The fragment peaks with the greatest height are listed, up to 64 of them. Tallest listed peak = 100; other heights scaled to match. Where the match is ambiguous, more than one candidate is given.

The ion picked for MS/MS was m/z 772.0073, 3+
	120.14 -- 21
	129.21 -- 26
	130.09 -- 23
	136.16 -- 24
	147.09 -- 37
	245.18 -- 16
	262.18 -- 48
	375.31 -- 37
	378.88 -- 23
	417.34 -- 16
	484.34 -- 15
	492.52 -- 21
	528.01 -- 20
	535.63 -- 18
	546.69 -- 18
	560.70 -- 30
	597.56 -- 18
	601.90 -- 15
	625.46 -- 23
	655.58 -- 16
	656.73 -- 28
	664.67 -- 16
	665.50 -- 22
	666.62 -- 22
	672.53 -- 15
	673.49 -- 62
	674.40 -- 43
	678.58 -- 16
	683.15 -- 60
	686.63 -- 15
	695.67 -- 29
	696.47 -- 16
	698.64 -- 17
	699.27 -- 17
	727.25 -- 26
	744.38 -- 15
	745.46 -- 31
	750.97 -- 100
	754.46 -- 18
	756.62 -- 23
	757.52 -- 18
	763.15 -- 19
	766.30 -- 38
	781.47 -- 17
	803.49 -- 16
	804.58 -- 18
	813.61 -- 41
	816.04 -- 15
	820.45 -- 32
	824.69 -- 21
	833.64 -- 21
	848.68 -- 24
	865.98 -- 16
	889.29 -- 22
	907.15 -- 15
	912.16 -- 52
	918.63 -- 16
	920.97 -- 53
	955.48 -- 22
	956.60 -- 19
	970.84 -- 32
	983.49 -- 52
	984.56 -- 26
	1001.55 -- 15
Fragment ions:
- 147.09: y1 +K
- 262.18: y2 +D
- 375.31: y3 +L
- 918.63: y8
- 673.49: b6
- 820.45: b7 +F
- 983.49: b8 +Y
- 492.52: b8²⁺
- 625.46: b10²⁺ +HE
- 813.61: b13²⁺ +M(+15.99)ND
- 920.97: b15²⁺ +SQ
- 970.84: b16²⁺ +V
- 129.21: y1-H2O
- 245.18: y2-NH3
- 912.16: b15-H2O²⁺
- 804.58: y7 or b13-H2O²⁺
- 955.48: a8 or y16-H2O²⁺
- 766.30: p-H2O³⁺
- 120.14: imm. F
- 136.16: imm. Y
- 984.56: b8 M+1
Top hit: TREGNDFYHEM(+15.99)NDSQVLDK [very high]
PTMs: oxidation on M11
Calculated mass: 2312.9968 Da
Mass error: +1.4 ppm
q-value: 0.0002
Measured neutral mass: 2313.000 Da
Order not shown by the fragments: T1-D6, H9-E10, N12-D13, S14-Q15

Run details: The sample is from Buchnera aphidicola str. APS (Acyrthosiphon pisum). Tests a procedure to isolate flagellum basal body complexes from the membrane of the aphid endosymbiont Buchnera aphidicola. Samples were taken at five successive purification steps (lysate, pH 10, first spin, third spin, final pellet) and analysed by proteomics to follow the enrichment of flagellum-related proteins. Experimental condition: strain: APS (symbiont of Acyrthosiphon pisum); material: Buchnera cells isolated from pea aphids; host: Acyrthosiphon pisum line LSR1, 4th instar. Proteolysis was carried out with trypsin. Measured on Orbitrap Fusion. Fragment m/z values are accurate only to about 0.5.